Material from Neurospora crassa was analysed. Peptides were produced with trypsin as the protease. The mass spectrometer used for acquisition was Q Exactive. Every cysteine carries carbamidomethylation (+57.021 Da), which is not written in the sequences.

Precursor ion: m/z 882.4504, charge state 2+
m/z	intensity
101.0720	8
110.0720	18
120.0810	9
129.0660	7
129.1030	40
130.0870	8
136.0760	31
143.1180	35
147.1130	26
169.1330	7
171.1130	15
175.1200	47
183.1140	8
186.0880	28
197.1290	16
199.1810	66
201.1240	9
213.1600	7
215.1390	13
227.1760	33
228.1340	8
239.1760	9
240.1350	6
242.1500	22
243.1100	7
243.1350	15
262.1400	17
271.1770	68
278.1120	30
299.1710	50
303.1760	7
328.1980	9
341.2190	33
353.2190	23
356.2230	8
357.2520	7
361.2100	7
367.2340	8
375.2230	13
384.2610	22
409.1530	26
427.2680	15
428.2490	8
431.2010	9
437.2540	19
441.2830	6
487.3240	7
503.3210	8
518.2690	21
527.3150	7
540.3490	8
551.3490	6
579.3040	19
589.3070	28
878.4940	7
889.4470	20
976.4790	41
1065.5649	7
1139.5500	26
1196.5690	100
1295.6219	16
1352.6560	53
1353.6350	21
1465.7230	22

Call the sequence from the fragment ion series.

The precursor at m/z 882.4504 with charge 2+ has a neutral mass of 1762.886 Da.

The y series is read from the C-terminus and starts from water plus a proton (19.018):
y1 175.1200: +156.1022 = R
y2 303.1760: +128.0560 = Q
y4 518.2690: +215.0930 = a gap that could be N + T, or Q + S
y5 589.3070: +71.0380 = A
y ion 889.4470: +300.1400 = a gap that could be H + Y, or N + W
y ion 976.4790: +87.0320 = S
y ion 1139.5500: +163.0710 = Y
y ion 1196.5690: +57.0190 = G
y ion 1295.6219: +99.0529 = V
y ion 1352.6560: +57.0341 = G
y ion 1465.7230: +113.0670 = L/I
Difference between MH+ and the last y ion: 298.17 = a gap (residues unknown)

b series, read from the N-terminus, beginning at a proton (1.007):
b ion 129.0660: +128.0587 = a gap that could be Q, or A + G
b ion 186.0880: +57.0220 = G
b ion 299.1710: +113.0830 = L/I

Result: [128.0587 Da]GLLGVGYS[300.1400 Da]A[215.0930 Da]QR, incomplete where a mass is shown. L = Leu or Ile.

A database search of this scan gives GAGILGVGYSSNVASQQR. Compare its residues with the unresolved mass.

- GA: calculated 128.059, observed 128.0587
- SNV: calculated 300.143, observed 300.1400
- SQ: calculated 215.091, observed 215.0930
Its calculated mass is 1762.896 Da, and the precursor gives 1762.886.

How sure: confident, 99%
Labelled peaks:
1196.5690  y11
271.1770  a4
1352.6560  y13
299.1710  b4
175.1200  y1
976.4790  y9
341.2190  int. GILG
136.0760  Imm-Y
589.3070  y5
186.0880  b3
1139.5500  y10
242.1500  int. AGI
1465.7230  y14
518.2690  y4
889.4470  y8
1295.6219  y12
101.0720  a2
303.1760  y2
129.0660  b2